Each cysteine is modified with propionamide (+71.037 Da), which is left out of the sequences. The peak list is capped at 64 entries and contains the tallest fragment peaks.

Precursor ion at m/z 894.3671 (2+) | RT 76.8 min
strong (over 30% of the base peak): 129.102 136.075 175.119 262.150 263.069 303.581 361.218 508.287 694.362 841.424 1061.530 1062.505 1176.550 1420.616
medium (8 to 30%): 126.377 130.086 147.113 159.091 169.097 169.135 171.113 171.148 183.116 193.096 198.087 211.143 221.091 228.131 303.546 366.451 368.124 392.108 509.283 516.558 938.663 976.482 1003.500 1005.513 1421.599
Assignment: GYM(+15.99)DEDGYFWFVSR
Chance of being right: 0.90
Modifications: oxidation on M3
Formula: C83H106N18O25S
Intensity explained: 62%
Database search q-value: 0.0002
Organism: Bos taurus
Fragment matches:
m/z 136.08: Imm-Y
m/z 159.09: Imm-W
m/z 175.12: y1
m/z 193.10: a2
m/z 221.09: b2
m/z 262.15: y2
m/z 263.07: internal-M(+15.99)D
m/z 361.22: y3
m/z 368.12: b3
m/z 508.29: y4
m/z 694.36: y5
m/z 841.42: y6
m/z 1061.53: y8
m/z 1176.55: y9
m/z 1420.62: y11

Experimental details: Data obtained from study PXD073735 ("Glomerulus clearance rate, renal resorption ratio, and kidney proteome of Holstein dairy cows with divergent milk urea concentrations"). The sample derives from Bos taurus. Digestion was done with trypsin. Instrument used: Q Exactive HF.